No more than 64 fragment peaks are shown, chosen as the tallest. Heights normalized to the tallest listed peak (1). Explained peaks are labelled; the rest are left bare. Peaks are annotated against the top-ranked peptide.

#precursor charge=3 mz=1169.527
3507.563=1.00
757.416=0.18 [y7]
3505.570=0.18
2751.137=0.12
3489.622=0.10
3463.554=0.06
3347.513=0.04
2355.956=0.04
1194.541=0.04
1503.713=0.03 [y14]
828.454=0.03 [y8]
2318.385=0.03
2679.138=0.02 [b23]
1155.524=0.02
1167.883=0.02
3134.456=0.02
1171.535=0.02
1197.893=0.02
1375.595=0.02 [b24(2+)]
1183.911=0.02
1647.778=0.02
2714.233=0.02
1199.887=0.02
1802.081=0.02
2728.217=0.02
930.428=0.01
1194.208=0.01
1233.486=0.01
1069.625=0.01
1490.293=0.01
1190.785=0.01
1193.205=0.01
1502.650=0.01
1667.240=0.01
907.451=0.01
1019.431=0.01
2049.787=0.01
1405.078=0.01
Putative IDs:
- NHEEEM(diox)KEFSNQLAGQVNVEM(ox)DAAPGVDLTR	long shot
Observed mass: 3505.559 Da

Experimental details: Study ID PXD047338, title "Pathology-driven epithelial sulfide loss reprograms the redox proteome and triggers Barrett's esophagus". The biological material was derived from Homo sapiens. Sample conditions: material: esophageal biopsy. The digestion used trypsin. Mass spectrometer used: timsTOF Pro 2.